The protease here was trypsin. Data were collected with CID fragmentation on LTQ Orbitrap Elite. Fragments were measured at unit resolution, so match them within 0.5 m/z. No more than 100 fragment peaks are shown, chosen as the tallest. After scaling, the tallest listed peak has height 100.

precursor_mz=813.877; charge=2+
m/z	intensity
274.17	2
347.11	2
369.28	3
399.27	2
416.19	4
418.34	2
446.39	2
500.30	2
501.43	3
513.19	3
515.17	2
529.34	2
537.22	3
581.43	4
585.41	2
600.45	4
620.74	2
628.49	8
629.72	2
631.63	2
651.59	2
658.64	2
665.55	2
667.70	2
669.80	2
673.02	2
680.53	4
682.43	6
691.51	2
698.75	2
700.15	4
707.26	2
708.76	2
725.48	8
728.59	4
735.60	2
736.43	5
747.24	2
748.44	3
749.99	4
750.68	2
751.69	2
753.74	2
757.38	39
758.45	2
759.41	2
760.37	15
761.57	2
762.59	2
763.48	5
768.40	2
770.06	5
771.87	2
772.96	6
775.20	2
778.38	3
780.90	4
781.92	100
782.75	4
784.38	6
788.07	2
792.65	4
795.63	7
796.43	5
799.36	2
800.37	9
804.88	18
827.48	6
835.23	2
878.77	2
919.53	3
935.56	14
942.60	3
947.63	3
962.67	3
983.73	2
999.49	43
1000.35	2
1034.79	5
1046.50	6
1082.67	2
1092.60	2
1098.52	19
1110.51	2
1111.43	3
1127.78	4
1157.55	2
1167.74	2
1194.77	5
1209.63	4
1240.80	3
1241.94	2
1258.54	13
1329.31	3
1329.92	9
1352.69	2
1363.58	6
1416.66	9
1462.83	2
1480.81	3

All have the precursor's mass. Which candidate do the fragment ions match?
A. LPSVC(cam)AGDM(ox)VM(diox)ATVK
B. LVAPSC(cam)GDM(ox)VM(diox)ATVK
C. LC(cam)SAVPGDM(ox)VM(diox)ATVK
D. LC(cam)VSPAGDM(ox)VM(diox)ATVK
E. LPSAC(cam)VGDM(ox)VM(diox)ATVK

E fits best. Matched b and y ion counts: 19 for A, 15 for B, 16 for C, 17 for D and 23 for E.

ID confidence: 90%
Assignments:
  369.28 b4
  418.34 y4
  529.34 b5
  581.43 y5
  600.45 a6
  628.49 b6
  680.53 y6
  757.38 y14++
  800.37 b8
  804.88 p-H2O++
  827.48 y7
  942.60 y8
  999.49 y9
  1000.35 y9 13C
  1046.50 b10
  1098.52 y10
  1209.63 b11
  1258.54 y11
  1363.58 b13-H2O
  1416.66 y13
  1480.81 b14